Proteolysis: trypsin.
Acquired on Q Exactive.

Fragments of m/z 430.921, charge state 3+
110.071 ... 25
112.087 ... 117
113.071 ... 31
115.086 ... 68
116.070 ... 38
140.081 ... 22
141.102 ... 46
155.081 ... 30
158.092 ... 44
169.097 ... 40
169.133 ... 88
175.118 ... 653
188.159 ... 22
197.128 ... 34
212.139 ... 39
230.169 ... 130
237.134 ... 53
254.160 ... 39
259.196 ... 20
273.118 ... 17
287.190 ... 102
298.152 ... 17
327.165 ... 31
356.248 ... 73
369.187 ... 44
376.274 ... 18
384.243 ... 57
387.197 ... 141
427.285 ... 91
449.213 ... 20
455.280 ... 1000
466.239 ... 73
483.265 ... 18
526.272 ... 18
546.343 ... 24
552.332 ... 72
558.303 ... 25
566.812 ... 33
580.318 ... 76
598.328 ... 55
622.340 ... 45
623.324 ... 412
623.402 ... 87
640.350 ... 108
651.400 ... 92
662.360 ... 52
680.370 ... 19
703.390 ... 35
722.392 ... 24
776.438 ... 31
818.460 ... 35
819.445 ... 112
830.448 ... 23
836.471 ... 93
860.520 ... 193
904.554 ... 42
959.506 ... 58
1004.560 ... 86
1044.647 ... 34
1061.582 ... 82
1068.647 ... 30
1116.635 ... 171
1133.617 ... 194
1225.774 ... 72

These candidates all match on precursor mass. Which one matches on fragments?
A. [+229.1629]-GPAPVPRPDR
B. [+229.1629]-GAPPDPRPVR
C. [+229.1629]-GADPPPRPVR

Candidate A. Looking at matched b and y ions, we get 12 for A, 7 for B and 4 for C.

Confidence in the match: 0.99
Peak identities: imm R-NH3 at 112.087 | int PA-CO at 141.102 | y1-NH3 at 158.092 | int PA at 169.097 | int PV-CO at 169.133 | y1 at 175.118 | int PV at 197.128 | whole tag at 230.169 | int PR at 254.160 | a1 at 259.196 | y2-NH3 at 273.118 | b1 at 287.190 | a2 at 356.248 | y3-H2O at 369.187 | b2 at 384.243 | y3 at 387.197 | a3 at 427.285 | b3 at 455.280 | int PRPD at 466.239 | y4-NH3 at 526.272 | b4 at 552.332 | y5-H2O at 622.340 | y5-NH3 at 623.324 | a5 at 623.402 | y5 at 640.350 | b5 at 651.400 | int PVPRPD at 662.360 | y6-NH3 at 722.392 | y7-H2O at 818.460 | y7-NH3 at 819.445 | y7 at 836.471 | b7 at 904.554 | y9 at 1004.560 | b9 at 1116.635